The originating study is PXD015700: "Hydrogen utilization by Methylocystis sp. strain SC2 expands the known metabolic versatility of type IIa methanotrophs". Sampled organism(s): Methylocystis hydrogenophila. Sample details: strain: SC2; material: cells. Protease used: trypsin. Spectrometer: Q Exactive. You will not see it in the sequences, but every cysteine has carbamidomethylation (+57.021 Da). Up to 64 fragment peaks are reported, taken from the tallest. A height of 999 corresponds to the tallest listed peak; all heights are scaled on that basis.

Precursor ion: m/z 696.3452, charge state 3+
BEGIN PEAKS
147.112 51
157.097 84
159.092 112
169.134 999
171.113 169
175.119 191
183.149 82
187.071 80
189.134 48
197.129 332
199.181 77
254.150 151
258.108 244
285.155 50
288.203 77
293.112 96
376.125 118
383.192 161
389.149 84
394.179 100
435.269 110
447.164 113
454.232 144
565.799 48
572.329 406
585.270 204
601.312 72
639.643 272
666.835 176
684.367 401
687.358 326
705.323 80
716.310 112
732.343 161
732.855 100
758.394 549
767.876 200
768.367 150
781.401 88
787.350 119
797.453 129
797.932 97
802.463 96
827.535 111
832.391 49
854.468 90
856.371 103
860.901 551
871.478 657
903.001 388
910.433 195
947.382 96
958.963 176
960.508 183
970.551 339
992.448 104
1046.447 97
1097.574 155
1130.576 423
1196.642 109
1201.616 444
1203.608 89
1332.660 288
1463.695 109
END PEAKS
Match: AVPVGEAMMACVLADHFLR - 0.99
PTMs: only the fixed ones
Precursor error: -1.2 ppm
Backbone bonds with an ion: 17 of 18
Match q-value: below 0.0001
Measured neutral mass: 2086.014 Da
Stretches of unproven order: A1-V2
Explained peaks: 169.134 internal VP-CO | 871.478 y7 | 860.901 y15++ | 758.394 y6 | 1201.616 y10 | 1130.576 y9 | 572.329 y4 | 970.551 y8 | 197.129 internal VP | 687.358 y5 | 1332.660 y11 | 639.643 y17+++ | 258.108 internal GEA | 585.270 internal PVGEAM | 767.876 y13++ | 910.433 y16++ | 175.119 y1 | 666.835 y11++ | 958.963 y17++ | 171.113 b2 | 383.192 internal PVGE | 254.150 internal PVG | 454.232 internal PVGEA | 435.269 y3 | 1463.695 y12 | 157.097 internal VG | 389.149 internal GEAM | 187.071 internal GE | 288.203 y2 | 601.312 y10++ | 832.391 y14++